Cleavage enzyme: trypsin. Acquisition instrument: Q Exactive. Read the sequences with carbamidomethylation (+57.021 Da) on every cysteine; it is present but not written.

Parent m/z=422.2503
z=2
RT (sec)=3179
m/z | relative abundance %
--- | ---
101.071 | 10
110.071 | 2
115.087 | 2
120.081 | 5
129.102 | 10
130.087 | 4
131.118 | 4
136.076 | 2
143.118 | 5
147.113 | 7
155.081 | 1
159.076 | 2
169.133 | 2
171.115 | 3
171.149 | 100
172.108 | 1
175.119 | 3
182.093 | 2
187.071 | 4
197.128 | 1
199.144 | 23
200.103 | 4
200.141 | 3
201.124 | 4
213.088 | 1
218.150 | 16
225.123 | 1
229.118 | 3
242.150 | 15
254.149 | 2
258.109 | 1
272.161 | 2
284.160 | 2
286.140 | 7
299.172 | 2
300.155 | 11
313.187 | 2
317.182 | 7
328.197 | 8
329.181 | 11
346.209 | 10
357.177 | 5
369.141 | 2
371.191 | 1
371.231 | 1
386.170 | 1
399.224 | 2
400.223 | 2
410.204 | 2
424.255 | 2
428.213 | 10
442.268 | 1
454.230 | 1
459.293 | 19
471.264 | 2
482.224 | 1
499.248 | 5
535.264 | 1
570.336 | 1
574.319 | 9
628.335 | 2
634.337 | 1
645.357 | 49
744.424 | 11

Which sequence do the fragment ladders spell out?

Neutral mass 842.486 Da (precursor m/z 422.2503, 2+).

y ladder, starting at 19.018 for water plus a proton, read from the C-terminus:
y1 147.113: +128.095 = K
y2 218.150: +71.037 = A
y3 346.209: +128.059 = Q
y4 459.293: +113.084 = L/I
y5 574.319: +115.026 = D
y6 645.357: +71.038 = A
y7 744.424: +99.067 = V
Difference between MH+ and the last y ion: 99.07 = V

Matched to VVADLQAK, 842.486 Da calc. The mass differences alone cannot distinguish L from I.

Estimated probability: 0.99
Peak assignments: 101.07 is imm(Q); 129.10 is y1-H2O; 130.09 is y1-NH3; 147.11 is y1; 159.08 is internal-AD-CO; 171.15 is a2; 172.11 is internal-QA-CO; 187.07 is internal-AD; 199.14 is b2; 200.10 is internal-QA; 200.14 is y2-H2O; 201.12 is y2-NH3; 218.15 is y2; 229.12 is internal-DL; 242.15 is internal-LQ; 286.14 is internal-VAD; 300.16 is internal-ADL; 313.19 is internal-LQA; 328.20 is y3-H2O; 329.18 is y3-NH3; 346.21 is y3; 357.18 is internal-DLQ; 399.22 is internal-VADL; 428.21 is internal-ADLQ; 442.27 is y4-NH3; 459.29 is y4; 574.32 is y5; 628.34 is y6-NH3; 645.36 is y6; 744.42 is y7